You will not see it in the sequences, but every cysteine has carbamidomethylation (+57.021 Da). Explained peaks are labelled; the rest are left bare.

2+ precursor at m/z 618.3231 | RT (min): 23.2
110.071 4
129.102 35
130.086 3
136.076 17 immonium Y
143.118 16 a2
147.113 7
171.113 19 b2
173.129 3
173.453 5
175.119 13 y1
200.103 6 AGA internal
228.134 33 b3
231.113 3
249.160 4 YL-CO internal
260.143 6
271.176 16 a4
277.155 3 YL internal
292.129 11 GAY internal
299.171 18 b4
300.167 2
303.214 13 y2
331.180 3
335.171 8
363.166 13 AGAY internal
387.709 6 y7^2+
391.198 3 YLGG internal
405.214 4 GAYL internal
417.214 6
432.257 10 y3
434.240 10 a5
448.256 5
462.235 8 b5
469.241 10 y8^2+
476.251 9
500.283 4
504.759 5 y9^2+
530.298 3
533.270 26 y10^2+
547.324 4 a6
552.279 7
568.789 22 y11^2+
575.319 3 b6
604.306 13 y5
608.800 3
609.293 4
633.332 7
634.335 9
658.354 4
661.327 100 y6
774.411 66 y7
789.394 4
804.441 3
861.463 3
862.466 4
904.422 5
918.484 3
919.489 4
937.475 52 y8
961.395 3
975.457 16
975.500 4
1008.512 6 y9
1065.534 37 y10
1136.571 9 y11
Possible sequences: {"VAGAYLGGDEKR": "very high, 99%"}
PTMs: none
Molecular formula: C53H86N16O18
Mass error: +0.8 ppm
Cleavages seen: 10 of 11
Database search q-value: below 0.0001
Protein: Threonine--tRNA ligase (thrS, A0AA86AK85)
Location: 169-180
Protein's organism: Sulfurospirillum multivorans
Neutral mass: 1234.632 Da
Order not fixed by the main ion series: G8-D9

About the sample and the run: Organisms in this study: Sulfurospirillum multivorans and Sulfurospirillum cavolei NBRC 109482. The sample: material: cells; extract: crude extract, short SDS gel cleanup. Digestion of the proteins employed trypsin. Acquisition details: instrument Orbitrap Fusion, fragmentation HCD.